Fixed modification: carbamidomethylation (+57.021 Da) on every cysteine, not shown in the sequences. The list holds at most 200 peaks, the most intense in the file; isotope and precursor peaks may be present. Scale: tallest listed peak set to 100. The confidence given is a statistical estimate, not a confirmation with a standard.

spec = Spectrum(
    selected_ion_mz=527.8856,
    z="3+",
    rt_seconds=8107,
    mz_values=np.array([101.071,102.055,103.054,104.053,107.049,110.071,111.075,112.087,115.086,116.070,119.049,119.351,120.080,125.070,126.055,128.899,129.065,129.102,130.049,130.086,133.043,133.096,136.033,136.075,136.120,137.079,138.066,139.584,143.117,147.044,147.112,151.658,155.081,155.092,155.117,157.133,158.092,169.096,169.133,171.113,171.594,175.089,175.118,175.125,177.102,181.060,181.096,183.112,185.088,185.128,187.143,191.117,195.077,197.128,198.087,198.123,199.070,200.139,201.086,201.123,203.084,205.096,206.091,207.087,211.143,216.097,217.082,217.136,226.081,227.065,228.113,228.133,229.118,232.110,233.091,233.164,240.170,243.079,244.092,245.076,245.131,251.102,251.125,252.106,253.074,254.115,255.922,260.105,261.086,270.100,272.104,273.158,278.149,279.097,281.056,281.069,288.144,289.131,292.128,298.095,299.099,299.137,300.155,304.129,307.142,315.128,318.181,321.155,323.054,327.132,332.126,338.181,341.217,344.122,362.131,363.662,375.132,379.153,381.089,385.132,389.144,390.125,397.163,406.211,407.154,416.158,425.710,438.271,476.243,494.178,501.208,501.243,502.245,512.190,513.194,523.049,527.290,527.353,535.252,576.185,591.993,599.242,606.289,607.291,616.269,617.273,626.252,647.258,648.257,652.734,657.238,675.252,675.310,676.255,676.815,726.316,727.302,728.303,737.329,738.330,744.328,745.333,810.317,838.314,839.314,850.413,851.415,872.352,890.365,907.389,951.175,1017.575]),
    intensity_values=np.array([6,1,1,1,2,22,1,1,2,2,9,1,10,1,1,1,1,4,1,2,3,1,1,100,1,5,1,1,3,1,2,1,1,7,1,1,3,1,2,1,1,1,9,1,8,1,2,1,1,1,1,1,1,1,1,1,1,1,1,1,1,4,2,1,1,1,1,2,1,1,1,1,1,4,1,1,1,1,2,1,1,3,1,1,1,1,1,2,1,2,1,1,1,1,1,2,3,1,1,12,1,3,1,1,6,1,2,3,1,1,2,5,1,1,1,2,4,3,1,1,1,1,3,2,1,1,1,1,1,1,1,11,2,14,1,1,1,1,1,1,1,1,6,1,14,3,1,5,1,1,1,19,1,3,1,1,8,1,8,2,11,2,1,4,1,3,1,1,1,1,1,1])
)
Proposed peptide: HCVDYYQDYYR
Certainty: 99%
Competing matches: -
Modified residues: only the fixed ones; Theoretical neutral mass: 1580.6354 Da; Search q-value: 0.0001; Organism: Brugia malayi; Order not shown by the fragments: H1-C2
Peaks accounted for:
ion	m/z
imm(Q)	101.071
imm(H)	110.071
imm(H) M+1	111.075
imm(R-NH3)	112.087
imm(C(cam))	133.043
imm(Y)	136.075
imm(Y) M+1	137.079
y1-NH3	158.092
y1	175.118
QD-CO internal	216.097
CV-CO internal	232.110
QD internal	244.092
DY-CO internal	251.102
y3^2	251.125
DY-CO internal M+1	252.106
CV internal	260.105
a2	270.100
DY internal	279.097
YQ internal	292.128
b2	298.095
b2 M+1	299.099
YY-CO internal	299.137
y2-NH3	321.155
YY internal	327.132
y2	338.181
y5-H2O^2	363.662
CVD internal	375.132
b3-H2O	379.153
b3	397.163
YQD internal	407.154
b4-H2O	494.178
y3	501.243
y3 M+1	502.245
b4	512.190
b4 M+1	513.194
y4-NH3	599.242
y4	616.269
y4 M+1	617.273
a5	647.258
a5 M+1	648.257
b5-H2O	657.238
b5	675.252
b5 M+1	676.255
y5-H2O	726.316
y5-NH3	727.302
y5-NH3 M+1	728.303
y5	744.328
y5 M+1	745.333
a6	810.317
b6	838.314
b6 M+1	839.314
y6-NH3	890.365
y6	907.389

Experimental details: The sample analysed here came from Brugia malayi. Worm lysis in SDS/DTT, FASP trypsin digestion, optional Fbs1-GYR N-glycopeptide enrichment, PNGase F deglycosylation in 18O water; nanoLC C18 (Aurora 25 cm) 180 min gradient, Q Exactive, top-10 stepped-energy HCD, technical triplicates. Sample conditions: material: whole worms; time: adult male; treatment: PNGase F deglycosylation in 18O water; extract: total tryptic peptides (no enrichment). Protease for the digest: trypsin. The mass spectrometer used for acquisition was Q Exactive.